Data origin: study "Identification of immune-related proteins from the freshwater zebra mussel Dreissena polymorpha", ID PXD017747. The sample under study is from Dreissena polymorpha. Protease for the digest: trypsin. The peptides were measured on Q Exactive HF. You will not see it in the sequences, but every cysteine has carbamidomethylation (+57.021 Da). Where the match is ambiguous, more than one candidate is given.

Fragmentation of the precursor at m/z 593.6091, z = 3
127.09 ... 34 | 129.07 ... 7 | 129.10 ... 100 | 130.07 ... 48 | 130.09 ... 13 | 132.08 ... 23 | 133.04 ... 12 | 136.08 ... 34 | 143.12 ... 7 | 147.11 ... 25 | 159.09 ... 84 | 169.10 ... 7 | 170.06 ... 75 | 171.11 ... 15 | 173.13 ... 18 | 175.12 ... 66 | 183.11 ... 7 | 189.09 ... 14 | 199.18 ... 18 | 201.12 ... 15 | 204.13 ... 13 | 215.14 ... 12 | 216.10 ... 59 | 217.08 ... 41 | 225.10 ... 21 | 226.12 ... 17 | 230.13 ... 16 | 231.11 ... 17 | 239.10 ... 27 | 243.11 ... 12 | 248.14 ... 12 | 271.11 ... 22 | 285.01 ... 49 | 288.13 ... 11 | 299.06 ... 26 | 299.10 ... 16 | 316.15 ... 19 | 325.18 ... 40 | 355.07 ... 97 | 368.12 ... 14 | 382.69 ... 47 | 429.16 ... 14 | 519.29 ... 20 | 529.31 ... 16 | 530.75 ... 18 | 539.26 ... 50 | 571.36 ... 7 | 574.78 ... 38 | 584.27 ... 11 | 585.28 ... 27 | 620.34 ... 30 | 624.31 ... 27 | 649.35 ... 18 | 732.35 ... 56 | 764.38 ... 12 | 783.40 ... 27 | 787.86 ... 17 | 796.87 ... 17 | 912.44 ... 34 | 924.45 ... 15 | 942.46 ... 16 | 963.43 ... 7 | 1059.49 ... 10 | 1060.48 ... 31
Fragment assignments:
175.12: y1 +R
649.35: y5
325.18: y5++
764.38: y6 +D
382.69: y6++
539.26: y9++ +PTD
574.78: y10++ +A
624.31: y11++ +V
732.35: y13++ +SE
796.87: y14++ +E
963.43: y8-NH3
1059.49: y9-H2O
1060.48: y9-NH3
530.75: y9-NH3++
787.86: y14-H2O++
288.13: a2
316.15: internal SEV
429.16: internal PTDD
159.09: imm(W)
Interpretation: WESEVAPTDDFNGRR, probability 0.99
PTMs: none
Formula: C76H111N23O27
Theoretical neutral mass: 1777.8020 Da
Error: +2.0 ppm
Taxon: Dreissena polymorpha
Neutral mass: 1777.805 Da